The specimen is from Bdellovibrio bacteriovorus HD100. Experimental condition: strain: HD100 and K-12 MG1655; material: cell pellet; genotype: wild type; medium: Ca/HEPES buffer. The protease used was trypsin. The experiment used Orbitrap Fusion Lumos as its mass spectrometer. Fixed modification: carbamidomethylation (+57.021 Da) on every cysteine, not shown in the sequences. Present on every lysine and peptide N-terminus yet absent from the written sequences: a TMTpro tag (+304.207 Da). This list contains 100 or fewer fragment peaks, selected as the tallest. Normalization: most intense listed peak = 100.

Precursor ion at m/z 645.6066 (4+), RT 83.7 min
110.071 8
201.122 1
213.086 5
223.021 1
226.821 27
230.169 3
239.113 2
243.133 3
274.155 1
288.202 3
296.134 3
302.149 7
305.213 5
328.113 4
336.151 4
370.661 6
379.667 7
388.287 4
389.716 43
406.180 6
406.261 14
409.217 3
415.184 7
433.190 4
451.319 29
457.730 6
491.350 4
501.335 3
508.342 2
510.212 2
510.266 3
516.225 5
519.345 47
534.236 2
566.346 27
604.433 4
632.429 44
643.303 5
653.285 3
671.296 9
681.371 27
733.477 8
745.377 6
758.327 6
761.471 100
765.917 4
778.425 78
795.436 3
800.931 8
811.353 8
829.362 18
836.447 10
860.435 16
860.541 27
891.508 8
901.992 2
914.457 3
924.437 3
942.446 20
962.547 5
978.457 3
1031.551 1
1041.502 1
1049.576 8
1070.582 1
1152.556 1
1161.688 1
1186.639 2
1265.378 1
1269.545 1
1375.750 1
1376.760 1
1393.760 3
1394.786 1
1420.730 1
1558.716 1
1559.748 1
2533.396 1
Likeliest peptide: TLIEVPGFMTHSAIPDDK
Confidence in the match: very strong
Mods: only the fixed ones
Chemical formula: C104[13C]14H189N23[15N]4O34S
Monoisotopic mass: 2578.3962 Da
Intensity explained: 74%
Bonds covered: 14 of 17
Organism: Bdellovibrio bacteriovorus
Order taken from the database: P6-F8, M9-T10
Explained peaks:
mz,ion
451.32,y1
566.35,y2
681.37,y3
778.43,y4
389.72,y4^2
891.51,y5
962.55,y6
1049.58,y7
1186.64,y8
860.44,y13^2
406.26,b1
519.35,b2
632.43,b3
761.47,b4
860.54,b5
1161.69,b8
1393.76,b10
765.92,b11^2
501.34,b2-18
1375.75,b10-18
491.35,a2
604.43,a3
733.48,a4
213.09,int(PD)
239.11,int(TH)
243.13,int(IE)
296.13,int(HSA)
302.15,int(PGF)
328.11,int(PDD)
409.22,int(HSAI)
433.19,int(PGFM)
534.24,int(PGFMT)
671.30,int(PGFMTH)
110.07,Imm-H
305.21,cleaved tag
1376.76,b10-18 M+1